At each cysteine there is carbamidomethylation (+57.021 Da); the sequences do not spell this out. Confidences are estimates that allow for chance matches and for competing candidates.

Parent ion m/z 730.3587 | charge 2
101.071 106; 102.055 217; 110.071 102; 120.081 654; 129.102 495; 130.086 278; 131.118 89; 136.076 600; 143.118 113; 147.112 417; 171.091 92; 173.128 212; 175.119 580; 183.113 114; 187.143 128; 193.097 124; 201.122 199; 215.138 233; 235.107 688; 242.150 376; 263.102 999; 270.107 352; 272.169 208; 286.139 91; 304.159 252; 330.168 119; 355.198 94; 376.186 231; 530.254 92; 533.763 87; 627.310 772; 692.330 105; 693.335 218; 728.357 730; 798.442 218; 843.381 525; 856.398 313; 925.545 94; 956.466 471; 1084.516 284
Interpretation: DFLQLDTPPEER [very high, 99%]
PTMs: none
Bond coverage: 9 of 11
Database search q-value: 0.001
Precursor neutral mass: 1458.703 Da
Order taken from the database: D1-F2, P9-E10
Peak labels:
101.071,imm. Q
102.055,imm. E
120.081,imm. F
175.119,y1
235.107,a2
242.150,internal LQ
263.102,b2
304.159,y2
330.168,internal LDT
376.186,b3
530.254,y4
533.763,y9-H2O^2+
627.310,y5
728.357,y6
843.381,y7
956.466,y8
1084.516,y9

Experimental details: Experimental condition: organism: human gut metagenome; material: feces. Peptides were generated by digestion with trypsin. Mass spectrometer: Q Exactive HF.